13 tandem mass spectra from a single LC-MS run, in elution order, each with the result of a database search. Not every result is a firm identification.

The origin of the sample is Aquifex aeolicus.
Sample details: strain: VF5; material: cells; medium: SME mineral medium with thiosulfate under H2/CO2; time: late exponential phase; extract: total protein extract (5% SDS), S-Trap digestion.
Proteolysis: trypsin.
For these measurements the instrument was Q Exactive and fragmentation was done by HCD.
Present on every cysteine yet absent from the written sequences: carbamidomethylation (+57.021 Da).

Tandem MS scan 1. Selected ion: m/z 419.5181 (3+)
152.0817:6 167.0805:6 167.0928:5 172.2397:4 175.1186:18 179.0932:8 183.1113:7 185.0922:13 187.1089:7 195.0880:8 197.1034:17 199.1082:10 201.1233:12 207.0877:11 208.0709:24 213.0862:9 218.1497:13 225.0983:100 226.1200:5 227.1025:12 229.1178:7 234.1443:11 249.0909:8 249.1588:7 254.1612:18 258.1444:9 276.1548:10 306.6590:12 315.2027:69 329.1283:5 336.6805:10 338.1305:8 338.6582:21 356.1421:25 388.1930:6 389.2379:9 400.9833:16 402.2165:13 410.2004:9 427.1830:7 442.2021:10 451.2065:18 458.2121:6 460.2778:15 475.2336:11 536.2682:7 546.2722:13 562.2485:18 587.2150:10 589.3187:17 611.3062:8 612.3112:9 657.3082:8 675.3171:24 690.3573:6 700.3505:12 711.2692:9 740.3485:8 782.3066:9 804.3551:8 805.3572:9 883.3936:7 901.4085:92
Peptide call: MSHPEEACPAK
Probability: 0.99
Labelled peaks: {"201.1233": "y2-17", "218.1497": "y2", "227.1025": "b4^2", "315.2027": "y3", "329.1283": "ACP internal", "338.1305": "b3-18", "356.1421": "b3", "427.1830": "PEEA internal", "442.2021": "y8-18^2", "451.2065": "y8^2", "458.2121": "y4-17", "475.2336": "y4", "546.2722": "y5", "587.2150": "PEEAC internal", "657.3082": "y6-18", "675.3171": "y6", "711.2692": "b6", "782.3066": "b7", "804.3551": "y7", "883.3936": "y8-18", "901.4085": "y8"}

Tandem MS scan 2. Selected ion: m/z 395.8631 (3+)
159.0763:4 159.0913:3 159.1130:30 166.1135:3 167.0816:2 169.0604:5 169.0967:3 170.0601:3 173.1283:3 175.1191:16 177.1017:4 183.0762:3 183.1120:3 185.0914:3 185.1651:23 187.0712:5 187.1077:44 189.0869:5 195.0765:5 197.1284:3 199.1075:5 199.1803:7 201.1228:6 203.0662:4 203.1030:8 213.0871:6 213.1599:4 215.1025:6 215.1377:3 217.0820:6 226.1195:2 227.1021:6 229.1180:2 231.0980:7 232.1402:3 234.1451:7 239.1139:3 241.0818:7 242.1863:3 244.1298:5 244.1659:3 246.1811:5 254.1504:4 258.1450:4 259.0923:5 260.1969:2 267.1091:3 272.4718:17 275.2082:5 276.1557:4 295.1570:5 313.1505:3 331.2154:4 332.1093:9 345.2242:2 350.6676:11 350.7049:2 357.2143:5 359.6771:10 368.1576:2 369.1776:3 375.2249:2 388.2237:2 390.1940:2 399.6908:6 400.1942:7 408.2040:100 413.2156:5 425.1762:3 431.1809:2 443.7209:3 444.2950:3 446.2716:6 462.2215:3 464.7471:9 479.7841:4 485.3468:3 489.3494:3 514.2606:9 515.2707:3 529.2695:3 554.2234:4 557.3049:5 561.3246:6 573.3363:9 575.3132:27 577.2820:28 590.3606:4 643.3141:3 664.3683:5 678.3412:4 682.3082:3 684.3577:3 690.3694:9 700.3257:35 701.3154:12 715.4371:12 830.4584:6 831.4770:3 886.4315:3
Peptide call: EGLSVGETHEK
Probability: 0.90
Labelled peaks: {"159.0763": "a2", "169.0604": "b2-18", "187.0712": "b2", "258.1450": "y2-18", "276.1557": "y2", "313.1505": "y5-18^2", "350.6676": "y6^2", "369.1776": "b4-18", "390.1940": "precursor-17^3", "400.1942": "y7^2", "413.2156": "y3", "443.7209": "y8^2", "514.2606": "y4", "643.3141": "y5", "682.3082": "y6-18", "700.3257": "y6", "886.4315": "y8"}

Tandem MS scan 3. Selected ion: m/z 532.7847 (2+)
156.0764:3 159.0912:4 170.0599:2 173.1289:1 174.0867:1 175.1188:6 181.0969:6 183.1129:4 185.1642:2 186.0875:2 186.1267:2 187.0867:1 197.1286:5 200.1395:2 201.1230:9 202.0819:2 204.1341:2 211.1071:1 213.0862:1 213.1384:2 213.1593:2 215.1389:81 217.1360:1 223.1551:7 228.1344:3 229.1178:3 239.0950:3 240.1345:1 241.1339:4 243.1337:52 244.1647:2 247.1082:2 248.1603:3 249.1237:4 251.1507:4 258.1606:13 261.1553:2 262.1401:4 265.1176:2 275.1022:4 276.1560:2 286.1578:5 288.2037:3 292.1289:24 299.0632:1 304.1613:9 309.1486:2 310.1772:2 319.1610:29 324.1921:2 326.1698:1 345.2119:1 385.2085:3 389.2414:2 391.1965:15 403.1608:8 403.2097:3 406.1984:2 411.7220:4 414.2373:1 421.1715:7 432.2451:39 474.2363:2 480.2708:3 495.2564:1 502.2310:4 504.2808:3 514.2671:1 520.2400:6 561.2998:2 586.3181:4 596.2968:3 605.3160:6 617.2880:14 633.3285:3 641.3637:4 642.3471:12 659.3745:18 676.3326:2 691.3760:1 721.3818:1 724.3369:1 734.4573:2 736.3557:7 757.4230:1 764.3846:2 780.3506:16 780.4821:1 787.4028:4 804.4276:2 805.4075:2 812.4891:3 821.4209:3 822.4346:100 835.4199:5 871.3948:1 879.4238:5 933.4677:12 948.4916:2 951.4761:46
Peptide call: IEYQVLGDK
Probability: 0.99
Labelled peaks: {"185.1642": "VL-28 internal", "200.1395": "QV-28 internal", "213.1593": "VL internal", "215.1389": "a2", "228.1344": "QV internal", "243.1337": "b2", "262.1401": "y2", "292.1289": "YQ internal", "319.1610": "y3", "385.2085": "VLGD internal", "391.1965": "YQV internal", "403.1608": "EYQ-18 internal", "403.2097": "y7-17^2", "406.1984": "b3", "411.7220": "y7^2", "414.2373": "y4-18", "421.1715": "EYQ internal", "432.2451": "y4", "504.2808": "YQVL internal", "520.2400": "EYQV internal", "633.3285": "b5", "641.3637": "y6-18", "642.3471": "y6-17", "659.3745": "y6", "804.4276": "y7-18", "805.4075": "y7-17", "822.4346": "y7", "933.4677": "y8-18", "951.4761": "y8"}

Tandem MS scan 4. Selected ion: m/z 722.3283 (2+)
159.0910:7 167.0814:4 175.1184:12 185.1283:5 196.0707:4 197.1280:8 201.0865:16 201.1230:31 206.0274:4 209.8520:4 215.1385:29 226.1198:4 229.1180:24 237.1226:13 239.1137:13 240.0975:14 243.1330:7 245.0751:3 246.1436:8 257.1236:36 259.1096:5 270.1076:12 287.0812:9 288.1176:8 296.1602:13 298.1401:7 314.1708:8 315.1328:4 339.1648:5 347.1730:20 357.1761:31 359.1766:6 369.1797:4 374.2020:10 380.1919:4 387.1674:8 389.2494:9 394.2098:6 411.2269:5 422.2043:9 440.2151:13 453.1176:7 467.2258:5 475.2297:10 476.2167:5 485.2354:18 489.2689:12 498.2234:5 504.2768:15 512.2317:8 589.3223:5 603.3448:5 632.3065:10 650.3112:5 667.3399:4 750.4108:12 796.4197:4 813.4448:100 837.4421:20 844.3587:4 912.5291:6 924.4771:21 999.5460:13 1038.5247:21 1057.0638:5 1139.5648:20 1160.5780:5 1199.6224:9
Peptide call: GSCTNSSFVDLTR
Probability: 0.99
Labelled peaks: {"175.1184": "y1", "287.0812": "b3-18", "389.2494": "y3", "504.2768": "y4", "603.3448": "y5", "750.4108": "y6", "837.4421": "y7", "924.4771": "y8", "1038.5247": "y9", "1139.5648": "y10"}

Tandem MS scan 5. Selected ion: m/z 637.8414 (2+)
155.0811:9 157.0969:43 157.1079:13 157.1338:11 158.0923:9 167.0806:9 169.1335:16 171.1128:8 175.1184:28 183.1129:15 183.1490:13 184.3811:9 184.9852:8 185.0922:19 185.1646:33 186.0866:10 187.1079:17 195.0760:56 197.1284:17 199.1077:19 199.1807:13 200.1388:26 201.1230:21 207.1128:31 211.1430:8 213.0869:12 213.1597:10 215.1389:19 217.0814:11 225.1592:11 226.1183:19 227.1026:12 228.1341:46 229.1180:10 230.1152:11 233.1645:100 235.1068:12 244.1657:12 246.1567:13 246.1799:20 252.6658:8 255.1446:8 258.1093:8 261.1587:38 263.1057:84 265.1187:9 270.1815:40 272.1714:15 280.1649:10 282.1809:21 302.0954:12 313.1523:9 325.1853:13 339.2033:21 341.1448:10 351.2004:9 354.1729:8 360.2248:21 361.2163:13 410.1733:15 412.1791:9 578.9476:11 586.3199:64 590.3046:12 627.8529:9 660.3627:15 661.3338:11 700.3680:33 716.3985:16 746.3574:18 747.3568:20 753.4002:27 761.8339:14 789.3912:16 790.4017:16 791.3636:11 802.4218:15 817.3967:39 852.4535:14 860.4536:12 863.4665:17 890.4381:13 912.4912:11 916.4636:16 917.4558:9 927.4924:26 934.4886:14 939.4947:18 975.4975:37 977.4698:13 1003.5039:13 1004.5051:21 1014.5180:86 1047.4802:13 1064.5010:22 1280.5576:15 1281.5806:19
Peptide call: FLSGGLNPENVK
Probability: 0.99
Labelled peaks: {"228.1341": "GGL internal", "233.1645": "a2", "246.1799": "y2", "261.1587": "b2", "325.1853": "LNP internal", "341.1448": "NPE internal", "360.2248": "y3", "586.3199": "y5", "700.3680": "y6", "852.4535": "y8-18", "927.4924": "y9", "1014.5180": "y10"}

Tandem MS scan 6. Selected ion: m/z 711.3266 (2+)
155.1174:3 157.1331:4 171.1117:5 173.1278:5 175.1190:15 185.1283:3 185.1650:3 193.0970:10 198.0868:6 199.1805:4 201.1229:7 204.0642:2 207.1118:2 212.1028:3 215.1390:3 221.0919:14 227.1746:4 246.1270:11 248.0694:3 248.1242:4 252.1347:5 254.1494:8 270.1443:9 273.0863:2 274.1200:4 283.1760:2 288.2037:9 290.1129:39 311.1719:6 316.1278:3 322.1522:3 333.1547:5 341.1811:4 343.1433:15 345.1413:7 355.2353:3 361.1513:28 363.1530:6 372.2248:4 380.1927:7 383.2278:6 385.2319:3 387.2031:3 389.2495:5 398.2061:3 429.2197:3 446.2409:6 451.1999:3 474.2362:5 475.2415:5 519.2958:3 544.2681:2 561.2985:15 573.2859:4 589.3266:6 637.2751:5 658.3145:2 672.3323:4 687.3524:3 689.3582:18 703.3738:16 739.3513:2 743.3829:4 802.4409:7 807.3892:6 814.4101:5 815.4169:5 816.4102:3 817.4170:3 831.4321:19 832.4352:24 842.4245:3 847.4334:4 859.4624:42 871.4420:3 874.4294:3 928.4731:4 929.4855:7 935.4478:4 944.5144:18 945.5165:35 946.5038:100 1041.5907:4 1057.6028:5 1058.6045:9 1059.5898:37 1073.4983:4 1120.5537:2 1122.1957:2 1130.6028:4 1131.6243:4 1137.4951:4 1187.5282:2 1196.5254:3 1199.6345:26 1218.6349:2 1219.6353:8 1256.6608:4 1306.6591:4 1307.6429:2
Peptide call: GLNSDQGLWEM(+15.99)R
Probability: 0.65
Labelled peaks: {"171.1117": "b2", "175.1190": "y1", "322.1522": "y2", "451.1999": "y3", "637.2751": "y4", "743.3829": "y6-64", "807.3892": "y6", "871.4420": "y7-64", "935.4478": "y7", "1073.4983": "y9-64", "1137.4951": "y9"}

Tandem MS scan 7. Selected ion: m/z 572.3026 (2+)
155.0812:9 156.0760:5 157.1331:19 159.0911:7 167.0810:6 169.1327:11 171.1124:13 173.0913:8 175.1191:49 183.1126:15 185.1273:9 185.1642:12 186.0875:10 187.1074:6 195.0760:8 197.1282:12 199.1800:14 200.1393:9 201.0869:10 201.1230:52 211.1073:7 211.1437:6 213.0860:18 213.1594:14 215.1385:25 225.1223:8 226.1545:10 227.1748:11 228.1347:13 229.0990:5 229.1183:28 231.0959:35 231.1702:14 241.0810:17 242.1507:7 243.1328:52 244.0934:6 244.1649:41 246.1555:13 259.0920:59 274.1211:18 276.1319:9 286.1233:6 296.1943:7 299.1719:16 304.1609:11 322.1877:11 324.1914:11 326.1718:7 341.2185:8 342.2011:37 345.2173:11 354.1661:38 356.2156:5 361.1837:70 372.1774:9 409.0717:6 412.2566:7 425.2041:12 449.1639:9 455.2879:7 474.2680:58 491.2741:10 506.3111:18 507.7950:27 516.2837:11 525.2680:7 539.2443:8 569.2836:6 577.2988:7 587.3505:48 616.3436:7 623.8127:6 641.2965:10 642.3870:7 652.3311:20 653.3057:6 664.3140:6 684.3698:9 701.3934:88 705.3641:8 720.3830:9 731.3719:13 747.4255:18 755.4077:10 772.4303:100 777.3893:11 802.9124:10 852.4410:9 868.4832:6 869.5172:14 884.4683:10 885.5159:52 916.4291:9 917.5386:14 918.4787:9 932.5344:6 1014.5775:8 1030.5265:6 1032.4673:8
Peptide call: EELANLIGER
Probability: 0.99
Labelled peaks: {"157.1331": "LA-28 internal", "171.1124": "IG internal", "175.1191": "y1", "185.1273": "LA internal", "186.0875": "AN internal", "199.1800": "LI-28 internal", "200.1393": "NL-28 internal", "215.1385": "EL-28 internal", "225.1223": "EL-18 internal", "227.1748": "LI internal", "228.1347": "NL internal", "231.0959": "a2", "241.0810": "b2-18", "243.1328": "EL internal", "259.0920": "b2", "299.1719": "LAN internal", "304.1609": "y2", "341.2185": "NLI internal", "354.1661": "b3-18", "361.1837": "y3", "372.1774": "b3", "412.2566": "LANL internal", "425.2041": "b4-18", "474.2680": "y4", "539.2443": "b5-18", "587.3505": "y5", "652.3311": "b6-18", "684.3698": "y6-17", "701.3934": "y6", "755.4077": "y7-17", "772.4303": "y7", "868.4832": "y8-17", "885.5159": "y8"}

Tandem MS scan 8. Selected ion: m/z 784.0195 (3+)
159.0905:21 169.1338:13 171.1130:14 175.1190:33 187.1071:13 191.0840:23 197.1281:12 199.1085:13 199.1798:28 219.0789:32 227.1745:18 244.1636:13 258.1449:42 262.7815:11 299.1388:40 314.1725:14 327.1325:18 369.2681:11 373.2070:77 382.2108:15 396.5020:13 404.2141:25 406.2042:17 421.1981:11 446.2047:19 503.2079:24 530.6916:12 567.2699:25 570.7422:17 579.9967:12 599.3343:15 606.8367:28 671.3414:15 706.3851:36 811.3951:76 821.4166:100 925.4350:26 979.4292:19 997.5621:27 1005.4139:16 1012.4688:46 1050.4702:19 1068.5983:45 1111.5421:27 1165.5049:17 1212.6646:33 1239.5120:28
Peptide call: M(+15.99)ATAADHAGYYAVSNPFYGAEK
Probability: 0.90
Labelled peaks: {"191.0840": "a2", "219.0789": "b2", "258.1449": "y2-18", "404.2141": "y4", "406.2042": "y7^2", "446.2047": "SNPF internal", "503.2079": "b10^2", "567.2699": "y5", "811.3951": "y7", "925.4350": "y8", "1005.4139": "b10", "1012.4688": "y9", "1111.5421": "y10", "1239.5120": "b12"}

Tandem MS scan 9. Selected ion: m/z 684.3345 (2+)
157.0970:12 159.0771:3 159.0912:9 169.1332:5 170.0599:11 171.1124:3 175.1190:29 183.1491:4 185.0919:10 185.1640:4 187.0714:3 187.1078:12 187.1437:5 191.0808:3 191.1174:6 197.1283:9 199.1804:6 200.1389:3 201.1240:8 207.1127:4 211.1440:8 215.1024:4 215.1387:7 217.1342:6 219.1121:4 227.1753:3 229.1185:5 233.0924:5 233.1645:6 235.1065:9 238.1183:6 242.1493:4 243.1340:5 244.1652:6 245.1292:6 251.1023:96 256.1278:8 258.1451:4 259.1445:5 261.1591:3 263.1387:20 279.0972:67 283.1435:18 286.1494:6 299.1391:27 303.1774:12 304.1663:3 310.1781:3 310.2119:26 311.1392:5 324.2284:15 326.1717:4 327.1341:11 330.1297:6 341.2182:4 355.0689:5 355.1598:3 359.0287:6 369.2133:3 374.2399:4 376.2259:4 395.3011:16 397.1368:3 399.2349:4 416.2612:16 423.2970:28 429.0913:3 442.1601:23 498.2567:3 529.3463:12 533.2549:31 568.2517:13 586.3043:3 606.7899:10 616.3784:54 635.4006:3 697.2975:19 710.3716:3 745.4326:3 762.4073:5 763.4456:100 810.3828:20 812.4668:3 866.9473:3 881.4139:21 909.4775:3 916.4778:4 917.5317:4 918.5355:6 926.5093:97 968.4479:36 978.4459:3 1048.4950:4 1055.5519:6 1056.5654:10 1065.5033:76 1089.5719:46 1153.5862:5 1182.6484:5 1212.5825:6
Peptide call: DYYYFSILQR
Probability: 0.99
Labelled peaks: {"175.1190": "y1", "199.1804": "IL-28 internal", "201.1240": "SI internal", "207.1127": "FS-28 internal", "227.1753": "IL internal", "235.1065": "FS internal", "242.1493": "LQ internal", "251.1023": "a2", "279.0972": "b2", "283.1435": "YF-28 internal", "286.1494": "y2-17", "299.1391": "YY-28 internal", "303.1774": "y2", "311.1392": "YF internal", "327.1341": "YY internal", "399.2349": "y3-17", "416.2612": "y3", "442.1601": "b3", "529.3463": "y4", "616.3784": "y5", "745.4326": "y6-18", "763.4456": "y6", "909.4775": "y7-17", "926.5093": "y7", "1089.5719": "y8"}

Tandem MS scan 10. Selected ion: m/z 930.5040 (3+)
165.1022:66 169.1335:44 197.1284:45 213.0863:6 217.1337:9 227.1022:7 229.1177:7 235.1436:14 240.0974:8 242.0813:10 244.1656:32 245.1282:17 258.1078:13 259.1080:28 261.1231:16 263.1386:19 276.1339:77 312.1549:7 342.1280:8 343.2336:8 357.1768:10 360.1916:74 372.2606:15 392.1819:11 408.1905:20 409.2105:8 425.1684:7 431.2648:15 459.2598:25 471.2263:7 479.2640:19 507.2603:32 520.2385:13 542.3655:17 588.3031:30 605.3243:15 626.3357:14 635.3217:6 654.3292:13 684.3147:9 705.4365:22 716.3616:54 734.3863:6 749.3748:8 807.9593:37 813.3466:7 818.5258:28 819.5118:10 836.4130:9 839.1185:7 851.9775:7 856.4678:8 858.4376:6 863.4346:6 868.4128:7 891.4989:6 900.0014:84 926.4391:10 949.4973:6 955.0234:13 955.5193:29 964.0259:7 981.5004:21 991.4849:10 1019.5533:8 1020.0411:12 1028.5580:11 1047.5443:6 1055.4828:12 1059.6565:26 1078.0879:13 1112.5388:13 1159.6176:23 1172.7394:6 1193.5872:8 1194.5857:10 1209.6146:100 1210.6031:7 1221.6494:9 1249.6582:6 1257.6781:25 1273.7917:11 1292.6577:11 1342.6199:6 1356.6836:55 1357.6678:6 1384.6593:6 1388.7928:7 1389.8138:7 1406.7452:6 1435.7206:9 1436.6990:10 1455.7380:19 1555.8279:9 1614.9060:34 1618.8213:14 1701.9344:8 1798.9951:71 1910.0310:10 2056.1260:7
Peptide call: FQPVYVEQPSPEDTIQILYGLKPK
Probability: 0.90
Labelled peaks: {"244.1656": "y2", "259.1080": "b2-17", "276.1339": "b2", "342.1280": "PED internal", "357.1768": "VEQ internal", "360.1916": "PVY internal", "372.2606": "y3", "392.1819": "YVE internal", "459.2598": "PVYV internal", "520.2385": "YVEQ internal", "542.3655": "y5", "588.3031": "PVYVE internal", "635.3217": "b5", "705.4365": "y6", "716.3616": "PVYVEQ internal", "734.3863": "b6", "807.9593": "y14^2", "863.4346": "b7", "900.0014": "y16^2", "955.0234": "y17-18^2", "955.5193": "y17-17^2", "964.0259": "y17^2", "991.4849": "b8", "1019.5533": "y18-18^2", "1020.0411": "y18-17^2", "1028.5580": "y18^2", "1059.6565": "y9", "1078.0879": "y19^2", "1159.6176": "y20^2", "1172.7394": "y10", "1257.6781": "y22^2", "1273.7917": "y11", "1614.9060": "y14", "1701.9344": "y15", "1798.9951": "y16", "1910.0310": "y17-17"}

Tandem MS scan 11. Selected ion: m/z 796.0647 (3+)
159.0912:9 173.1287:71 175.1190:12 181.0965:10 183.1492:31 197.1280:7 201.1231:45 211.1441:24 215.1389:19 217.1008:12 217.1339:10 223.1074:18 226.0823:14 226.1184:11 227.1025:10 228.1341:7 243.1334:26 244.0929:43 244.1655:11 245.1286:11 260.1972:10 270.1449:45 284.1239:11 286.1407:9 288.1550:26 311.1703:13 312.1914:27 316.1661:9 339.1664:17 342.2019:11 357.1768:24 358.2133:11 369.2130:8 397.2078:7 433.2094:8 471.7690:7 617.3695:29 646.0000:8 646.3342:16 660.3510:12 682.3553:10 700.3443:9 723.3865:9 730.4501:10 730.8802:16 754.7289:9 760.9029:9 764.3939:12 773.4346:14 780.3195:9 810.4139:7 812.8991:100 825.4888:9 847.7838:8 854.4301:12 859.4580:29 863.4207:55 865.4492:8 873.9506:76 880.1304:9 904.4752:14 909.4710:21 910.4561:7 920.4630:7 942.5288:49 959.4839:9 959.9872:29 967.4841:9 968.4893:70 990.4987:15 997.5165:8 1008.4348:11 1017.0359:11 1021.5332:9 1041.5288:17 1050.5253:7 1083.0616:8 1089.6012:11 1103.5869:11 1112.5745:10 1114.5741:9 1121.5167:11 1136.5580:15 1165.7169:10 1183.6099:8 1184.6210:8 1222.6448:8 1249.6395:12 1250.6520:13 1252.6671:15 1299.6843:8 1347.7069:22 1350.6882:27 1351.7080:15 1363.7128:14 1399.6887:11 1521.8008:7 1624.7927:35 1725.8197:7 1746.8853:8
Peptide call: SISYPITPQSEAAHMLGELWR
Probability: 0.99
Labelled peaks: {"159.0912": "immonium W", "173.1287": "a2", "175.1190": "y1", "201.1231": "b2", "270.1449": "b3-18", "288.1550": "b3", "312.1914": "PIT internal", "433.2094": "b4-18", "660.3510": "y5", "700.3443": "y12^2", "773.4346": "y6", "812.8991": "y14^2", "854.4301": "y15-18^2", "859.4580": "b8", "863.4207": "y15^2", "904.4752": "y7", "959.4839": "y17-18^2", "959.9872": "y17-17^2", "968.4893": "y17^2", "1041.5288": "y8", "1112.5745": "y9", "1183.6099": "y10", "1184.6210": "y10 isotope", "1399.6887": "y12", "1624.7927": "y14", "1725.8197": "y15"}

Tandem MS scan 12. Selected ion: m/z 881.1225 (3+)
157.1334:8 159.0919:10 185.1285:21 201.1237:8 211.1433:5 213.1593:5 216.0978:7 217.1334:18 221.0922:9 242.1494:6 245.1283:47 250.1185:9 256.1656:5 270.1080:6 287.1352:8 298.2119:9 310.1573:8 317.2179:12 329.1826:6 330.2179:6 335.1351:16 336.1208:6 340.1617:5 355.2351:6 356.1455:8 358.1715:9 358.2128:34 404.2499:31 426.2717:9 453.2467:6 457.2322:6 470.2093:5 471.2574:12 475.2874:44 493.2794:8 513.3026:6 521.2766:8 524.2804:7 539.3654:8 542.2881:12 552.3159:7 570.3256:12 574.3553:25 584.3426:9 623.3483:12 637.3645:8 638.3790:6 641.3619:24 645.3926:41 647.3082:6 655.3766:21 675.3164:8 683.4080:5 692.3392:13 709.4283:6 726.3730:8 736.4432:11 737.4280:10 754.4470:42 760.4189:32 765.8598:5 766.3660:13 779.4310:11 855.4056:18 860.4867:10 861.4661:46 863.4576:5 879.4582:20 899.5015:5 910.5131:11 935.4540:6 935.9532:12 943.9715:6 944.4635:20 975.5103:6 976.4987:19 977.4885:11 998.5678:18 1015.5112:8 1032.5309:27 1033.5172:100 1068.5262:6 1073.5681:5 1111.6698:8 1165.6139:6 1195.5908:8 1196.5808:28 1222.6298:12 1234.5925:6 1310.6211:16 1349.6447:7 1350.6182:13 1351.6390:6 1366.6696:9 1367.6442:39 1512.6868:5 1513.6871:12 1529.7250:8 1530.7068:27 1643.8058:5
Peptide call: LALSQAAVPFIYGNYGDTN(+0.98)AVASGLK
Probability: 0.99
Labelled peaks: {"157.1334": "a2", "185.1285": "b2", "201.1237": "LS internal", "216.0978": "SQ internal", "217.1334": "PF-28 internal", "221.0922": "YG internal", "242.1494": "AAV internal", "245.1283": "PF internal", "287.1352": "SQA internal", "298.2119": "b3", "317.2179": "y3", "329.1826": "LSQ internal", "335.1351": "YGN internal", "336.1208": "YGD internal", "358.1715": "SQAA internal", "358.2128": "PFI internal", "404.2499": "y4", "475.2874": "y5", "513.3026": "b5", "521.2766": "PFIY internal", "574.3553": "y6", "584.3426": "b6", "637.3645": "b7-18", "645.3926": "y7", "655.3766": "b7", "675.3164": "y14-18^2", "692.3392": "PFIYGN internal", "754.4470": "b8", "760.4189": "y8", "765.8598": "y15^2", "861.4661": "y9", "935.4540": "y18-18^2", "935.9532": "y18-17^2", "944.4635": "y18^2", "976.4987": "y10", "998.5678": "b10", "1015.5112": "y11-18", "1033.5172": "y11", "1196.5808": "y12", "1310.6211": "y13", "1349.6447": "y14-18", "1350.6182": "y14-17", "1367.6442": "y14", "1512.6868": "y15-18", "1513.6871": "y15-17", "1530.7068": "y15"}

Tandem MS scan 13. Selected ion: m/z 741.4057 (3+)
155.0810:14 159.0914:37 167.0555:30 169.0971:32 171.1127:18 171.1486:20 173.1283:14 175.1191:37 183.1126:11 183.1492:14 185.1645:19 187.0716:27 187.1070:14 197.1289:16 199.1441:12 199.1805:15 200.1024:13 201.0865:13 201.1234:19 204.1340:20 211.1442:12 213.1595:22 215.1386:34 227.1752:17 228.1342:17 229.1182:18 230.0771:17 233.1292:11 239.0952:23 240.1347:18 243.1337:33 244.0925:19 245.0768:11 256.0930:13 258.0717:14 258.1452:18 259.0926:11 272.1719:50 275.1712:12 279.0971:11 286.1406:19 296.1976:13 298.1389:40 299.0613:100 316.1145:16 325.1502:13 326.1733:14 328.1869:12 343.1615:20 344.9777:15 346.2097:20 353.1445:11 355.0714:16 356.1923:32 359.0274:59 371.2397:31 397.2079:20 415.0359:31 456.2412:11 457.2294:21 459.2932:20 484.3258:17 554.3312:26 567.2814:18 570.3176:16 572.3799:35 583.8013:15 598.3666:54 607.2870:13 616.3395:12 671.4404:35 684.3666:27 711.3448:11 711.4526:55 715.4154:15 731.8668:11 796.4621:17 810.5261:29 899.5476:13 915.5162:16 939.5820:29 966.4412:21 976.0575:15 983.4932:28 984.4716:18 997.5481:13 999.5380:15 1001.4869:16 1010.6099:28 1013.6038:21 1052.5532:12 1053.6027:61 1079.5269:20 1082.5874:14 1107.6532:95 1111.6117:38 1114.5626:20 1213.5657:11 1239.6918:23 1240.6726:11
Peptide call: VVEEINTSEIPAEVLNIVPR selected as M+1
Probability: 0.99
Labelled peaks: {"171.1486": "a2", "175.1191": "y1", "199.1441": "b2", "272.1719": "y2", "298.1389": "PAE internal", "328.1869": "b3", "371.2397": "y3", "397.2079": "PAEV internal", "457.2294": "b4", "484.3258": "y4", "554.3312": "y10^2", "570.3176": "b5", "598.3666": "y5", "711.4526": "y6", "810.5261": "y7", "1001.4869": "b9", "1010.6099": "y9", "1107.6532": "y10", "1114.5626": "b10"}